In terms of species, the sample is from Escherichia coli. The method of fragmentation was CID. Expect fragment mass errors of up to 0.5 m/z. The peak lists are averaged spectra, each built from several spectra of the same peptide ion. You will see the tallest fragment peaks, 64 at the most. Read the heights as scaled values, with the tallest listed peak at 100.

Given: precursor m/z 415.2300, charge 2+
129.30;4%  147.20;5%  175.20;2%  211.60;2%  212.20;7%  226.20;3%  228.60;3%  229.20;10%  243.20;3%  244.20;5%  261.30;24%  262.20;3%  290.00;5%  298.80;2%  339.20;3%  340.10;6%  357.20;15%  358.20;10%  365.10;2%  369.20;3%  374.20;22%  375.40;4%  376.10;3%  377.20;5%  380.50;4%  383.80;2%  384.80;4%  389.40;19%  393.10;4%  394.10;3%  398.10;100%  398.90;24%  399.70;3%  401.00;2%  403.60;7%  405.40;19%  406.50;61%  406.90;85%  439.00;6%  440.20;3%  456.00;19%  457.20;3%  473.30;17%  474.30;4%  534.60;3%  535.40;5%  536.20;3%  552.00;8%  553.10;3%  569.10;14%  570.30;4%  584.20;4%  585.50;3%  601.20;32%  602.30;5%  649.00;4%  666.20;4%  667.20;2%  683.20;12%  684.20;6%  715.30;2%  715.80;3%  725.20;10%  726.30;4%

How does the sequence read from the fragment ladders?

The precursor has m/z 415.2300 and charge 2+, which gives a neutral mass of 828.445 Da.

Starting from water plus a proton (19.018), the y series reads from the C-terminus:
y1 147.20: +128.18 = K/Q
y2 261.30: +114.10 = N
y3 374.20: +112.90 = L/I
y4 473.30: +99.10 = V
y5 601.20: +127.90 = K/Q
y6 715.30: +114.10 = N
From: last y ion; to: whole peptide (MH+); difference: 114.15 = N

b ions, from the N-terminus, starting at a proton (1.007):
b2 229.20: +228.19 = a gap that fits D + L/I, or E + V, or M + P, or N + N (order open)
b3 357.20: +128.00 = K/Q
b4 456.00: +98.80 = V
b5 569.10: +113.10 = L/I
b6 683.20: +114.10 = N
Step from the final b ion to the whole peptide (MH+ - H2O): 128.24 = K/Q

The matched peptide reads NNQVLNK and has a calculated mass of 828.445 Da. These steps cannot tell L from I or K from Q.

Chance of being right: 99%
Ion assignments: 147.20 (y1), 261.30 (y2), 374.20 (y3), 473.30 (y4), 601.20 (y5), 715.30 (y6), 229.20 (b2), 357.20 (b3), 456.00 (b4), 569.10 (b5), 683.20 (b6), 339.20 (b3-H2O), 340.10 (b3-NH3), 666.20 (b6-NH3), 406.50 (precursor-H2O^2), 375.40 (y3+i), 474.30 (y4+i), 602.30 (y5+i), 667.20 (b6-NH3+i), 684.20 (b6+i)